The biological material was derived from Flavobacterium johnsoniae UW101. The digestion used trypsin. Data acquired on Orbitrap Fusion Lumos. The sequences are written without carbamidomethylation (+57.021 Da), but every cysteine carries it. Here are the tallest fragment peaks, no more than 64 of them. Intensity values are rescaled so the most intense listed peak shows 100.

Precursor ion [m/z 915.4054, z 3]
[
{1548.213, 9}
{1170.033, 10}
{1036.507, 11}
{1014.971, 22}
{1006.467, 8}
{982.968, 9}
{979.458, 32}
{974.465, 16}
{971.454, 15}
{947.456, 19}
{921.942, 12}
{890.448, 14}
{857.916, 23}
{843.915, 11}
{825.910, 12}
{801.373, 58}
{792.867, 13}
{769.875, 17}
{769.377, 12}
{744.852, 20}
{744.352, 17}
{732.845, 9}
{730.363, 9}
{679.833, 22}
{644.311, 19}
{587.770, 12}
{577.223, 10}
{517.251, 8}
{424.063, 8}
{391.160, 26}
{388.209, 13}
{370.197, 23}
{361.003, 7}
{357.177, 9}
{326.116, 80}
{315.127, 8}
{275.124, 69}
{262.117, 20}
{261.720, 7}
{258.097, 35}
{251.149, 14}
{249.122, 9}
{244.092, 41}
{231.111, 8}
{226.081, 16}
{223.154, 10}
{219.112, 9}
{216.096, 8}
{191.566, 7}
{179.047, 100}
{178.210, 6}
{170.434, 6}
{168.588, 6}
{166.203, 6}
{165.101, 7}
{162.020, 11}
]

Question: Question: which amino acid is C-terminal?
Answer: Cysteine, C.

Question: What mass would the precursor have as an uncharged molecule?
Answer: Computed: 2743.194 Da. Method: (m/z − 1.00728) × 3.

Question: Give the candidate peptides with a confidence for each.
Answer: HHIEGRPAEM(+15.99)IAENLQDAFNEFC (0.99)

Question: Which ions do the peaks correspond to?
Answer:
y1+: 179.047
internal-EN-CO: 216.096
internal-AF: 219.112
internal-HI-CO: 223.154
internal-EN-H2O: 226.081
internal-EN: 244.092
internal-HI: 251.149
internal-FN: 262.117
b2+: 275.124
internal-AEN: 315.127
y2+: 326.116
b6-NH3++: 357.177
b3-H2O+: 370.197
b3+: 388.209
internal-FNE: 391.160
b4+: 517.251
b10++: 587.770
b11++: 644.311
b12++: 679.833
b6+: 730.363
b13++: 744.352
b13++ isotope: 744.852
b14-NH3++: 792.867
b14++: 801.373
b15++: 857.916
b16++: 921.942
b17++: 979.458
b18-NH3++: 1006.467
b18++: 1014.971

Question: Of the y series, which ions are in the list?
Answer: y1 and y2.

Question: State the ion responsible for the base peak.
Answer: m/z 179.047 is y1+: the last residue (C), charge 1+.

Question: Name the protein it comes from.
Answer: BrxA/BrxB family bacilliredoxin (Fjoh_0924, A5FLG5), residues 114 to 136.